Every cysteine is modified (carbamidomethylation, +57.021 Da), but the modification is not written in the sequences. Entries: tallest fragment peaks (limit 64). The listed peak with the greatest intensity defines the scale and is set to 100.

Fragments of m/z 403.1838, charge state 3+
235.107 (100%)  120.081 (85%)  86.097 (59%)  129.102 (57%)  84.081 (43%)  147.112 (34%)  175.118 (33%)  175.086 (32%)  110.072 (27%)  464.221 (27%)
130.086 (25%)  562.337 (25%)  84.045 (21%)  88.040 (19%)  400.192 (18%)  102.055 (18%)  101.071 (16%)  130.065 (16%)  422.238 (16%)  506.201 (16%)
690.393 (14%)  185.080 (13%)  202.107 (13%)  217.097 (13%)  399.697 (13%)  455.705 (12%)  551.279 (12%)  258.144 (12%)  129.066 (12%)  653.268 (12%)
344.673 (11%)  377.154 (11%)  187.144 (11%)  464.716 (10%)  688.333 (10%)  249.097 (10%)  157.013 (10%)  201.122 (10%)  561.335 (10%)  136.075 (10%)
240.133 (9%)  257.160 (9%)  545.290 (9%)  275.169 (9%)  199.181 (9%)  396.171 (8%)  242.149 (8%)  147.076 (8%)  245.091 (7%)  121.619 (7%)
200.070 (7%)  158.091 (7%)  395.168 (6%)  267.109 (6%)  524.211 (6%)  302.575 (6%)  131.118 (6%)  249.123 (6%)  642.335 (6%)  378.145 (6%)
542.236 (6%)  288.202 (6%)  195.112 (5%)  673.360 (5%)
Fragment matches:
84.05	imm E-H2O
84.08	imm K-NH3
88.04	a1
101.07	imm Q
102.06	imm E
110.07	imm H
120.08	imm F
129.10	y1-H2O
130.09	y1-NH3
147.11	y1
235.11	a2
245.09	b2-H2O
249.10	internal HE-H2O
257.16	y2-H2O
258.14	y2-NH3
267.11	internal HE
275.17	y2
344.67	y5²⁺
377.15	internal EQH-H2O
395.17	internal EQH
399.70	y6-H2O²⁺
400.19	y6-NH3²⁺
422.24	y3
464.22	y7-H2O²⁺
542.24	internal FEQH
551.28	y4
688.33	y5
Putative peptide: DFEQHEFQK, probability 0.99
Molecular formula: C54H74N14O18
Mass error: -0.8 ppm
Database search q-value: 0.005
Species: Aspergillus brasiliensis
Precursor neutral mass: 1206.530 Da

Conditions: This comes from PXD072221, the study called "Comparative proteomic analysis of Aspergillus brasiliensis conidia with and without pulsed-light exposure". Sample species: Aspergillus brasiliensis CBS 101740. Experimental condition: strain: CBS 101740; material: conidia; treatment: pulsed light; dose: 1.24 J/cm2. Digest: trypsin. Recorded on Q Exactive HF.